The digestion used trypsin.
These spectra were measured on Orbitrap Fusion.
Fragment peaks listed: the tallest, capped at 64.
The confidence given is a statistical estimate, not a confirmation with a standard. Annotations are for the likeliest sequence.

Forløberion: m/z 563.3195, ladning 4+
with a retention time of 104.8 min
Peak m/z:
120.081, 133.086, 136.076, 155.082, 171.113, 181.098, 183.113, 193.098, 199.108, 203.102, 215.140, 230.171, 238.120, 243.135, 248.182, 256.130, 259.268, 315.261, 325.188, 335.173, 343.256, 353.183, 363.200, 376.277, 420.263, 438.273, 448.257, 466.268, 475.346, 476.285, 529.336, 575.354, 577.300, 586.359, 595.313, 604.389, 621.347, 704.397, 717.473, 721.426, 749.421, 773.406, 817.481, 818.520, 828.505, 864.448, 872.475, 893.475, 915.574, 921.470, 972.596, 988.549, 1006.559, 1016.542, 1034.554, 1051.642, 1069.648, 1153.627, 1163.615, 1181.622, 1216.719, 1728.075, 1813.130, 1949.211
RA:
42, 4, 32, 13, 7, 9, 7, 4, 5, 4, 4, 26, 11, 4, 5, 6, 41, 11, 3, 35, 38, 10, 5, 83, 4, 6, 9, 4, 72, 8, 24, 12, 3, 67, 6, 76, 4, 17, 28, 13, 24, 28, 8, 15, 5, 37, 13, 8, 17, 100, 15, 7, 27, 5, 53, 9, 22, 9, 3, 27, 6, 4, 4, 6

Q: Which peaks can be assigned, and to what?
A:
| m/z | ion |
|---|---|
| 376.277 | y1 |
| 475.346 | y2 |
| 604.389 | y3 |
| 717.473 | y4 |
| 818.520 | y5 |
| 915.574 | y6 |
| 972.596 | y7 |
| 1069.648 | y8 |
| 1216.719 | y9 |
| 343.256 | b1 |
| 529.336 | b2 |
| 586.359 | b3 |
| 749.421 | b4 |
| 864.448 | b5 |
| 921.470 | b6 |
| 1034.554 | b7 |
| 1181.622 | b8 |
| 1051.642 | y8-H2O |
| 1016.542 | b7-H2O |
| 1163.615 | b8-H2O |
| 315.261 | a1 |
| 721.426 | a4 |
| 893.475 | a6 |
| 1006.559 | a7 |
| 1153.627 | a8 |
| 155.082 | PG internal |
| 171.113 | GL internal |
| 181.098 | PT-H2O internal |
| 199.108 | PT internal |
| 215.140 | TI internal |
| 238.120 | GPT-H2O internal |
| 243.135 | IE internal |
| 256.130 | GPT internal |
| 353.183 | PGPT internal |
| 466.268 | PGPTI internal |
| 595.313 | PGPTIE internal |
| 120.081 | F immonium |
| 136.076 | Y immonium |
| 230.171 | tag ion |

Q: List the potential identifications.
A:
* [TMT6plex]-LWGYN[Deamidated]GLFPGPTIEVK[TMT6plex], probability 0.99

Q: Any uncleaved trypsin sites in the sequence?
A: None.

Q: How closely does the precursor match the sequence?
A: The computed m/z is 563.3198; the error is therefore -0.6 ppm.